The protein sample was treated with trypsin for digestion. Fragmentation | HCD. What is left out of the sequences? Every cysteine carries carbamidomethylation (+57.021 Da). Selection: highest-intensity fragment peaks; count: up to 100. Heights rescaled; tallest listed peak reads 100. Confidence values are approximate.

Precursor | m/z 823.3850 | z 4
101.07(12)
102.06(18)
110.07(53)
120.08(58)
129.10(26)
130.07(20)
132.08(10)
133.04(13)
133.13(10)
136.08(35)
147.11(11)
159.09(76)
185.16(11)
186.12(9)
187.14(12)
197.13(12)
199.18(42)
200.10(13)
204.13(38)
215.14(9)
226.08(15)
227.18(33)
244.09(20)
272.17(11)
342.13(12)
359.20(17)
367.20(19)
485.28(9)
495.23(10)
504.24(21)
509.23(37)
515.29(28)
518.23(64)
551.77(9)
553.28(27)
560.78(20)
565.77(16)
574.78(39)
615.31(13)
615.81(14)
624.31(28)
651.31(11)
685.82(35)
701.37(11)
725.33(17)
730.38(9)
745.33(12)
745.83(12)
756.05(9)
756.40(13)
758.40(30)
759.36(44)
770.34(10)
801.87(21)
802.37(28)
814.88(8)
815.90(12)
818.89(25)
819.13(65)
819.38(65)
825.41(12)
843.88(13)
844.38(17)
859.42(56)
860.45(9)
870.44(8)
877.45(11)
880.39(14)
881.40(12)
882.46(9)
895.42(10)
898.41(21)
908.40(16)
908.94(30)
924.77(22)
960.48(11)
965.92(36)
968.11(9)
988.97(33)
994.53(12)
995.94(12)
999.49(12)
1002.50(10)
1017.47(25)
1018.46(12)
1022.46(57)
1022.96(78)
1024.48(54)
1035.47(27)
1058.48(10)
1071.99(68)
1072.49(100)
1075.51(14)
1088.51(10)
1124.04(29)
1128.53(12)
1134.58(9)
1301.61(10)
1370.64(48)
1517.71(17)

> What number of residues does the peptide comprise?
27 amino acid residues.

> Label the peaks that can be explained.
y1: 147.11
y2: 204.13
y3: 367.20
y4: 553.28
y6: 725.33
y14^2: 843.88
y15^2: 908.40
y16^2: 965.92
y17^2: 1022.46
y18^2: 1071.99
y19^2: 1128.53
b2: 244.09
b6: 770.34
b7: 898.41
b8: 1035.47
b8^2: 518.23
b9^2: 574.78
b10^2: 624.31
y1-H2O: 129.10
y2-H2O: 186.12
b2-H2O: 226.08
b8-H2O^2: 509.23
b9-H2O^2: 565.77
b10-H2O^2: 615.31
b17-NH3^2: 1024.48
a1: 102.06
prec-H2O^4: 818.89
prec-NH3^4: 819.13
internal AQ: 200.10
immonium Q: 101.07
immonium H: 110.07
immonium F: 120.08
immonium Y: 136.08
immonium W: 159.09
b10-H2O^2 13C: 615.81
prec-NH3^4 13C: 819.38
y14^2 13C: 844.38
y17^2 13C: 1022.96
y18^2 13C: 1072.49

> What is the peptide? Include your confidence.
- ENFEHIQHIVIDEAQNFRTEDGDWYGK | 0.99

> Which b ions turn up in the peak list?
b2, b6, b7, b8, b9 and b10.

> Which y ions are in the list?
y1, y2, y3, y4, y6, y14, y15, y16, y17, y18 and y19.

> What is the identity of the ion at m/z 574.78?
The annotation at m/z 574.78 is b9^2, which stands for the first 9 residues (ENFEHIQHI), charge 2+.

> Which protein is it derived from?
Schlafen family member 11 (SLFN11, Q7Z7L1), residues 657 to 683.